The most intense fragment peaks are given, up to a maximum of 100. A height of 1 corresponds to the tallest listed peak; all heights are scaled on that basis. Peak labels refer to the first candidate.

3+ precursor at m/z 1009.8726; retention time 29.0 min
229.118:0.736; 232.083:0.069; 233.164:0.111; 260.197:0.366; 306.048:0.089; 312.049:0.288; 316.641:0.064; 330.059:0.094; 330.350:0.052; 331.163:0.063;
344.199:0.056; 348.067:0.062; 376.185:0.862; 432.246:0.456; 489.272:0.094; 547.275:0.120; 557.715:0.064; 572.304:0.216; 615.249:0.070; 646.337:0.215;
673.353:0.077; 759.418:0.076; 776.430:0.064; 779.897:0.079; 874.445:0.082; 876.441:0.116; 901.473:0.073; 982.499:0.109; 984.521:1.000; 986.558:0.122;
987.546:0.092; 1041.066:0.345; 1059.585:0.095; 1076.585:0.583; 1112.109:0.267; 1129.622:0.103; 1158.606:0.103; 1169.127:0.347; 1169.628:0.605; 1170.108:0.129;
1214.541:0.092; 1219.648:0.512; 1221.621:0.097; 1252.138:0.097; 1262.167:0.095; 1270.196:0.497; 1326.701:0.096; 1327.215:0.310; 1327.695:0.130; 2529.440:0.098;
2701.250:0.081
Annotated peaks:
m/z 260.197: y2
m/z 432.246: y4
m/z 547.275: y5
m/z 646.337: y6
m/z 759.418: y7
m/z 986.558: y9
m/z 1158.606: y11
m/z 984.521: y18²⁺
m/z 1041.066: y19²⁺
m/z 1076.585: y20²⁺
m/z 1112.109: y21²⁺
m/z 1169.127: y22²⁺
m/z 1219.648: y23²⁺
m/z 1270.196: y24²⁺
m/z 1326.701: y25²⁺
m/z 229.118: b2
m/z 376.185: b3
m/z 489.272: b4
m/z 876.441: b8
m/z 1327.215: b25²⁺
m/z 572.304: b5-H2O
m/z 673.353: b6-H2O
m/z 1169.628: y22²⁺ M+1
Proposed sequence: VEFLTTNAALPLTVRQDGDQVIVDGDLK
Posterior probability: 99%
Alternatives: none
Modifications: none
Chemical formula: C133H219N35O45
Explained intensity: 76%
Backbone bonds with an ion: 17 of 27
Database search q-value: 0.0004
Protein's organism: Caulobacter vibrioides
Order taken from the database: V1-E2, P11-D17, G18-D19, Q20-V21, L27-K28

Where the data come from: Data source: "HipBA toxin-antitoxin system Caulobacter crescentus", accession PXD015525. Species: Caulobacter vibrioides NA1000. Sample conditions: strain: NA1000; material: cells; genotype: wild type; time: exponential phase; medium: PYE; extract: SCX fraction, IMAC phosphopeptide enrichment. Peptides were produced with trypsin as the protease. The instrument in this experiment was Q Exactive; ions were fragmented by HCD.